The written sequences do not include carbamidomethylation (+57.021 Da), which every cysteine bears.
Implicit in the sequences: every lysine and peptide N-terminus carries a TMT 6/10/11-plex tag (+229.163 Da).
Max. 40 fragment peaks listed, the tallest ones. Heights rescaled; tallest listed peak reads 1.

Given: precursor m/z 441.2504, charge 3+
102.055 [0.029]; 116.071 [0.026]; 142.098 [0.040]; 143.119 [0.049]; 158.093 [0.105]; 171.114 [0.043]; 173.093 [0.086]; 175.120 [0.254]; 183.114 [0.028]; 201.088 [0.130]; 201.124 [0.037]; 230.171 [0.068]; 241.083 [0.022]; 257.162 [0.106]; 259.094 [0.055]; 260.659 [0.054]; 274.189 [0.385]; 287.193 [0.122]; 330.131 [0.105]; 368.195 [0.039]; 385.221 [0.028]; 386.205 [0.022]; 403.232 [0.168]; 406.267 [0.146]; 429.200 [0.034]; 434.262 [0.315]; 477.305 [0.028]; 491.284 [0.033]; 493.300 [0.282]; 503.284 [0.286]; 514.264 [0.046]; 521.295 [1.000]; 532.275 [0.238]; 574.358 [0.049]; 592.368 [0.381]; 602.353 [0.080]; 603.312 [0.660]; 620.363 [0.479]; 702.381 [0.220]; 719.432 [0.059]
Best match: GFSVVAEEVR
Assignment confidence: 99%
PTMs: only the fixed ones | Chemical formula: C56[13C]4H97N14[15N]O18 | Mass error: +4.0 ppm | Intensity explained: 95% | Bond coverage: 9 of 9 | Neutral mass: 1320.729 Da | Stretches of unproven order: none
Fragment ions: b3 = 521.295, y5 = 603.312, b4 = 620.363, y2 = 274.189, a4 = 592.368, b2 = 434.262, b3-H2O = 503.284, a3 = 493.300, y1 = 175.120, y4 = 532.275, y6 = 702.381, y3 = 403.232, a2 = 406.267, int. AE = 201.088, b1 = 287.193, y2-NH3 = 257.162, y1-NH3 = 158.093, int. AEE = 330.131, int. AE-CO = 173.093, b4-H2O = 602.353, intact tag = 230.171, b5 = 719.432, int. EE = 259.094, int. VA-CO = 143.119, y4-H2O = 514.264, int. VA = 171.114, int. VAEE = 429.200, imm. E = 102.055, y3-H2O = 385.221, y3-NH3 = 386.205, int. EE-H2O = 241.083

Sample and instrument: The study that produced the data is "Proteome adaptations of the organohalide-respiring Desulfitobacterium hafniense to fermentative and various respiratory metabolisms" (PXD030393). Biological source: Desulfitobacterium hafniense DCB-2. Conditions of this sample: strain: DCB-2; material: cells; extract: OFF-Gel peptide fraction; fraction: 02. Digestion was done with trypsin. The fragmentation method was HCD, and the measurements were made on Orbitrap Fusion Lumos.